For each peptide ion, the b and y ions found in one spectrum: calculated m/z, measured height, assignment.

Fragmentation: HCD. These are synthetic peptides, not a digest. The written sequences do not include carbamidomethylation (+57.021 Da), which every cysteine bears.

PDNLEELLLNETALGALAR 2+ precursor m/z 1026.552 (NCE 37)
327.130=100.0 <b3>; 1128.637=66.0 <y11>
1241.721=61.5 <y12>; 175.119=53.6 <y1>
1015.553=50.1 <y10>; 213.087=48.8 <b2>
1354.805=36.5 <y13>; 772.468=34.8 <y8>
440.214=30.2 <b4>; 1483.848=19.0 <y14>
901.510=18.8 <y9>; 487.299=18.4 <y5>
569.257=13.4 <b5>; 698.299=11.4 <b6>
600.383=10.7 <y6>; 671.420=10.2 <y7>
1612.891=8.6 <y15>; 508.280=8.5 <y10++>
430.277=7.1 <y4>

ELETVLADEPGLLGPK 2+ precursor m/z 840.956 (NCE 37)
681.429=100.0 <y7>; 301.187=73.1 <y3>
414.271=51.0 <y4>; 243.134=43.8 <b2>
1109.620=41.3 <y11>; 996.536=37.8 <y10>
925.499=23.1 <y9>; 810.472=21.0 <y8>
244.166=19.4 <y2>; 372.177=16.7 <b3>
527.355=10.1 <y5>; 473.224=10.1 <b4>
584.377=7.2 <y6>; 1208.688=6.6 <y12>
1309.736=4.3 <y13>; 147.113=3.7 <y1>
572.293=3.5 <b5>; 1438.779=1.2 <y14>
685.377=0.5 <b6>; 756.414=0.3 <b7>

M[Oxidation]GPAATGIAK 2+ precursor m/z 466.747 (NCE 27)
364.719=100.0 <y8++>; 728.430=87.6 <y8>
205.064=49.9 <b2>; 560.340=37.8 <y6>
785.452=35.8 <y9>; 489.303=29.9 <y5>
631.377=22.8 <y7>; 218.150=17.0 <y2>
147.113=15.6 <y1>; 444.191=8.5 <b5>
388.255=8.1 <y4>; 373.154=6.7 <b4>
302.117=6.5 <b3>; 602.260=4.3 <b7>
545.239=3.5 <b6>; 393.229=3.3 <y9++>
331.234=3.2 <y3>

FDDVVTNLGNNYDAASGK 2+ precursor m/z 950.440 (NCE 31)
378.130=100.0 <b3>; 996.438=67.9 <y10>
1324.613=49.4 <y13>; 477.198=36.0 <b4>
433.241=33.3 <y5>; 548.267=32.5 <y6>
362.203=30.7 <y4>; 291.166=26.8 <y3>
1109.522=25.0 <y11>; 1223.565=20.2 <y12>
1423.681=18.2 <y14>; 147.113=16.7 <y1>
263.103=15.1 <b2>; 939.417=13.5 <y9>
825.374=12.4 <y8>; 204.134=12.3 <y2>
711.331=11.5 <y7>; 576.266=8.9 <b5>
677.314=4.4 <b6>; 904.441=4.4 <b8>
791.357=3.4 <b7>; 1075.505=3.0 <b10>

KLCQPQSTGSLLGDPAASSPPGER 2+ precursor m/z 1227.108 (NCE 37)
968.480=100.0 <y10>; 555.289=25.6 <y5>
175.119=9.0 <y1>; 642.321=6.6 <y6>
1140.528=6.4 <y12>; 729.353=6.1 <y7>
458.236=5.8 <y4>; 800.390=4.5 <y8>
1253.612=4.0 <y13>; 1923.941=3.9 <y20>
530.276=3.9 <b4>; 1510.750=3.8 <y16>
1698.829=2.7 <y18>; 402.217=2.5 <b3>
1611.797=2.4 <y17>; 1485.737=1.9 <b14>
1366.696=1.8 <y14>; 1083.506=1.8 <y11>
755.387=1.6 <b6>; 1453.728=1.4 <y15>
871.427=1.4 <y9>; 842.419=1.3 <b7>
943.467=1.2 <b8>; 361.183=1.1 <y3>
627.328=1.0 <b5>; 1200.604=0.9 <b11>
304.162=0.9 <y2>; 1313.688=0.8 <b12>
1087.520=0.8 <b10>

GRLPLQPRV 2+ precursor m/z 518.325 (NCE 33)
709.436=100.0 <y6>; 665.409=86.9 <b6>
822.520=59.0 <y7>; 355.221=35.4 <y6++>
214.130=35.3 <b2>; 459.785=28.8 <b8++>
371.240=21.7 <y3>; 537.351=18.7 <b5>
327.214=14.9 <b3>; 499.299=12.6 <y4>
612.383=10.7 <y5>; 411.763=8.9 <y7++>
489.814=4.0 <y8++>; 333.208=2.7 <b6++>
762.462=2.3 <b7>; 118.086=1.7 <y1>

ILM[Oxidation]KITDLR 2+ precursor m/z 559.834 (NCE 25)
288.203=100.0 <y2>; 831.464=51.3 <b7>
446.750=36.3 <y7++>; 503.292=21.9 <y8++>
745.457=17.3 <y6>; 617.362=16.9 <y5>
892.492=12.6 <y7>; 504.278=11.9 <y4>
227.175=10.5 <b2>; 374.211=10.3 <b3>
615.390=8.8 <b5>; 502.306=4.9 <b4>
175.119=3.8 <y1>; 944.549=1.7 <b8>
716.438=1.6 <b6>; 403.230=1.4 <y3>
373.232=1.0 <y6++>; 1005.576=0.8 <y8>
251.657=0.3 <b4++>

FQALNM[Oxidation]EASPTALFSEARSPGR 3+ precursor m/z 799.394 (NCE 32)
773.902=100.0 <y15++>; 276.134=95.4 <b2>
838.424=87.6 <y16++>; 347.171=76.9 <b3>
694.868=65.9 <y13++>; 968.963=61.3 <y18++>
738.384=60.7 <y14++>; 1061.023=45.4 <y20++>
165.100=40.0 <y3++>; 911.941=35.5 <y17++>
1025.505=26.9 <y19++>; 175.119=9.5 <y1>
643.363=9.2 <y6>; 416.225=9.1 <y4>
329.193=7.3 <y3>; 646.341=5.6 <y12++>
1006.506=5.1 <y9>; 322.185=5.0 <y6++>
460.255=4.8 <b4>; 859.438=4.2 <y8>
560.299=3.7 <y10++>; 1388.728=3.0 <y13>
595.817=2.8 <y11++>; 503.757=2.6 <y9++>
574.298=2.4 <b5>

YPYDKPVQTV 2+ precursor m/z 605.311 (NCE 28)
523.779=100.0 <y9++>; 949.499=54.1 <y8>
219.134=30.4 <y2>; 261.123=24.4 <b2>
991.488=22.1 <b8>; 1046.552=21.6 <y9>
786.436=20.5 <y7>; 543.314=13.3 <y5>
863.430=11.6 <b7>; 546.772=11.3 <b9++>
667.309=6.2 <b5>; 671.409=6.0 <y6>
496.248=5.7 <b8++>; 539.214=5.5 <b4>
347.193=5.0 <y3>; 118.086=4.4 <y1>
424.187=3.9 <b3>; 1092.536=3.0 <b9>
432.219=1.5 <b7++>; 475.253=1.3 <y8++>
764.361=0.9 <b6>

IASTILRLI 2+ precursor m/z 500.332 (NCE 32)
815.535=100.0 <y7>; 886.572=47.1 <y8>
185.128=39.9 <b2>; 514.371=36.6 <y4>
627.455=25.8 <y5>; 728.503=20.6 <y6>
401.287=9.9 <y3>; 868.561=7.0 <b8>
272.160=4.3 <b3>; 434.784=3.6 <b8++>
755.477=3.0 <b7>; 373.208=2.4 <b4>
314.231=2.2 <y5++>; 245.186=1.9 <y2>
132.102=1.7 <y1>; 486.292=0.7 <b5>
378.242=0.7 <b7++>; 364.755=0.5 <y6++>
408.271=0.2 <y7++>

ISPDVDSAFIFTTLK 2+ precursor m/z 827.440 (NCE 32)
1142.609=100.0 <y10>; 727.382=88.7 <y13++>
1027.582=60.3 <y9>; 869.513=55.7 <y7>
1241.678=50.2 <y11>; 609.361=50.1 <y5>
1356.705=38.4 <y12>; 940.550=38.2 <y8>
722.445=35.4 <y6>; 462.292=33.5 <y4>
201.123=22.5 <b2>; 361.245=19.0 <y3>
1453.757=16.2 <y13>; 147.113=14.5 <y1>
260.197=12.5 <y2>; 770.898=11.1 <y14++>
512.271=4.2 <b5>; 413.203=2.8 <b4>
932.436=2.6 <b9>; 298.176=1.2 <b3>
1540.789=1.2 <y14>; 435.260=0.8 <y7++>